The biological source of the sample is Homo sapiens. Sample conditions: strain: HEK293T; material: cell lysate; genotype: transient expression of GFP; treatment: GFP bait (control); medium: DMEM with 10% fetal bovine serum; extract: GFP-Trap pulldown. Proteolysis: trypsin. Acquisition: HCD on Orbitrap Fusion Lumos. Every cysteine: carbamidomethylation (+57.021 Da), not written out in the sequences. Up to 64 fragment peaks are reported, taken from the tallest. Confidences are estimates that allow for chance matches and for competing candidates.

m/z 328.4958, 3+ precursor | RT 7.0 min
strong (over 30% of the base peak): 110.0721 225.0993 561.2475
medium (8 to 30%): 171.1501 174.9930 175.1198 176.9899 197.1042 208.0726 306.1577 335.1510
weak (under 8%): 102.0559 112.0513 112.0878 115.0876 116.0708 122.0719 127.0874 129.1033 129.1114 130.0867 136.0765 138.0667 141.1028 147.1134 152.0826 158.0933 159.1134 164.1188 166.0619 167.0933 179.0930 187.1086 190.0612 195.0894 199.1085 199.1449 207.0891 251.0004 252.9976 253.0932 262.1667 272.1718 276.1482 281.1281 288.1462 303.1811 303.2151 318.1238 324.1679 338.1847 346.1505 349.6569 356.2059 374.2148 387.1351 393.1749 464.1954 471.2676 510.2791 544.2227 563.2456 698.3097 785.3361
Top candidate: VVSHPECR
Assignment confidence: confident, 99%
PTMs: only the fixed ones | Elemental formula: C40H66N14O13S | Matched intensity: 69% | Bonds covered: 6 of 7 | Source protein: Rac GTPase-activating protein 1 (RACGAP1, Q9H0H5) | Position in protein: 321-328 | Taxon: Homo sapiens | Precursor neutral mass: 982.466 Da | Stretches of unproven order: none
Annotated peaks: 102.0559: imm E, 110.0721: imm H, 112.0878: imm R-NH3, 158.0933: y1-NH3, 159.1134: internal-VS-CO, 171.1501: a2, 175.1198: y1, 187.1086: internal-VS, 197.1042: internal-SH-CO, 199.1449: b2, 207.0891: internal-SH-H2O, 225.0993: internal-SH, 281.1281: y4++, 306.1577: internal-VSH-H2O, 318.1238: y2-NH3, 324.1679: internal-VSH, 335.1510: y2, 349.6569: y5++, 387.1351: internal-PEC, 393.1749: y6++, 464.1954: y3, 544.2227: y4-NH3, 561.2475: y4, 698.3097: y5, 785.3361: y6